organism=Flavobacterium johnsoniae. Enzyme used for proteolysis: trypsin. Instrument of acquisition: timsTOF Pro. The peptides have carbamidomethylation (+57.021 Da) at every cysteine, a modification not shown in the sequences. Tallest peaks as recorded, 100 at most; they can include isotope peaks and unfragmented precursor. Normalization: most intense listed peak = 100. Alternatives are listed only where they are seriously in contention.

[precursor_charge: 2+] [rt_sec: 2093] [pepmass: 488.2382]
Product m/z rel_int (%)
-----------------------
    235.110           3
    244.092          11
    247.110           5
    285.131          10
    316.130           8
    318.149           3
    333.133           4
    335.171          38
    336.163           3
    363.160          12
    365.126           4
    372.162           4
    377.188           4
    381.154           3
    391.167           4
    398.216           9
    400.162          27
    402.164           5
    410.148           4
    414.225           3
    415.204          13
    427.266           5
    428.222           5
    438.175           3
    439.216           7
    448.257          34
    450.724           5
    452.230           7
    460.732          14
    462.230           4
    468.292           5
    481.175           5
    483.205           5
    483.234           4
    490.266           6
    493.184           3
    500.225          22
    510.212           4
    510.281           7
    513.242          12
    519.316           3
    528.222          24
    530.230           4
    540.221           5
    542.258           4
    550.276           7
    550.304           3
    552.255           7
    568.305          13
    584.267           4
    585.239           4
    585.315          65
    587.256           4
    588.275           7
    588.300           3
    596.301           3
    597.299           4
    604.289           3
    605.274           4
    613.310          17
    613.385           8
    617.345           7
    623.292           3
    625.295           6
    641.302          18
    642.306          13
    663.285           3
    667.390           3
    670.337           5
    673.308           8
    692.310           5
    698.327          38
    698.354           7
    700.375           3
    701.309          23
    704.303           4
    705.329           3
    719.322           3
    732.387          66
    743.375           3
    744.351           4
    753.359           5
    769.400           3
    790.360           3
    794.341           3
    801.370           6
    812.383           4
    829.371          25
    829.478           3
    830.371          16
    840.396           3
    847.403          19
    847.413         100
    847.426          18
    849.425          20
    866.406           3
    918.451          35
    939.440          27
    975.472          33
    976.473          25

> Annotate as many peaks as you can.
335.171 y3, 448.257 y4, 585.315 y5, 732.387 y6, 847.413 y7, 918.451 y8, 244.092 b3, 391.167 b4, 528.222 b5, 641.302 b6, 698.327 b7, 829.371 b8, 318.149 y3-NH3, 415.204 y7-H2O^2+, 450.724 y8-H2O^2+, 510.212 b5-H2O, 623.292 b6-H2O, 500.225 a5, 613.310 a6, 801.370 a8, 975.472 parent, 398.216 FHL internal, 400.162 DFH internal, 439.216 HLGM internal, 513.242 DFHL internal, 642.306 b6 M+1, 830.371 b8 M+1, 976.473 parent M+1

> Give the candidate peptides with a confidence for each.
1. GADFHLGMK | high

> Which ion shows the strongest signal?
m/z 847.413 represents y7, namely the last 7 residues (DFHLGMK), charge 1+.

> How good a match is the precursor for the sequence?
Calculated m/z 488.2395 implies an error of -2.6 ppm.